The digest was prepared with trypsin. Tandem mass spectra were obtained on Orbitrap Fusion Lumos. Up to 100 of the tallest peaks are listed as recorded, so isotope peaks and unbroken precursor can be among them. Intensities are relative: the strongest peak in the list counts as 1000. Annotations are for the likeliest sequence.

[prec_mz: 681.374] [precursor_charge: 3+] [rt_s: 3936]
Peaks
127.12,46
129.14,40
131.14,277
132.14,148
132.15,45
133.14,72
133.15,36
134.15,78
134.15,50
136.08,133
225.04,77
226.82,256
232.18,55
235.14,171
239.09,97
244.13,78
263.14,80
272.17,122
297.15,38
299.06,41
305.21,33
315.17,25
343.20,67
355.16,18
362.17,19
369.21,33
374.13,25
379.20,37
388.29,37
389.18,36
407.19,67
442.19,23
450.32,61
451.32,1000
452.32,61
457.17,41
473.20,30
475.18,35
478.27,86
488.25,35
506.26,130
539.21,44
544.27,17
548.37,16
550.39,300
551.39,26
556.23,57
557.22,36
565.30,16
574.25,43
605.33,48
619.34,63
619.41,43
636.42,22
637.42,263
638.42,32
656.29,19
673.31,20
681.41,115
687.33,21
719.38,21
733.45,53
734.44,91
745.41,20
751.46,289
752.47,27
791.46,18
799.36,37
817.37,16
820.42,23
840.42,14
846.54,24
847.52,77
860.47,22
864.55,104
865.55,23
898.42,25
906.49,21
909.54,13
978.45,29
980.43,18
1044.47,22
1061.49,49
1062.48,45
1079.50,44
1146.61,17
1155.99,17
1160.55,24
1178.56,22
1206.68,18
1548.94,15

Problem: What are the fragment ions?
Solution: 451.32 is y1; 550.39 is y2; 637.42 is y3; 751.46 is y4; 864.55 is y5; 263.14 is b2; 407.19 is b4; 506.26 is b5; 605.33 is b6; 719.38 is b7; 978.45 is b10; 1079.50 is b11; 1178.56 is b12; 619.41 is y3-H2O; 733.45 is y4-H2O; 734.44 is y4-NH3; 846.54 is y5-H2O; 847.52 is y5-NH3; 389.18 is b4-H2O; 488.25 is b5-H2O; 1061.49 is b11-H2O; 1160.55 is b12-H2O; 235.14 is a2; 379.20 is a4; 478.27 is a5; 244.13 is internal SGV; 297.15 is internal LNS-H2O; 315.17 is internal LNS; 343.20 is internal SGVV; 374.13 is internal NSGD; 136.08 is imm Y; 305.21 is intact tag; 127.12 is reporter ion; 129.14 is reporter ion; 131.14 is reporter ion; 132.14 is reporter ion; 132.15 is reporter ion; 133.14 is reporter ion; 133.15 is reporter ion; 134.15 is reporter ion; 134.15 is reporter ion; 452.32 is y1 iso1; 551.39 is y2 iso1; 638.42 is y3 iso1; 752.47 is y4 iso1; 865.55 is y5 iso1; 1062.48 is b11-H2O iso1

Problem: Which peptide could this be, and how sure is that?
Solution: VYSGVVNSGDTVLNSVK[+304.2071] (confident)

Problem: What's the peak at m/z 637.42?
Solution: Ion: y3. m/z: 637.42. Corresponds to the last 3 residues (SVK), charge 1+.

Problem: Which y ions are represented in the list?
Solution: y1, y2, y3, y4 and y5.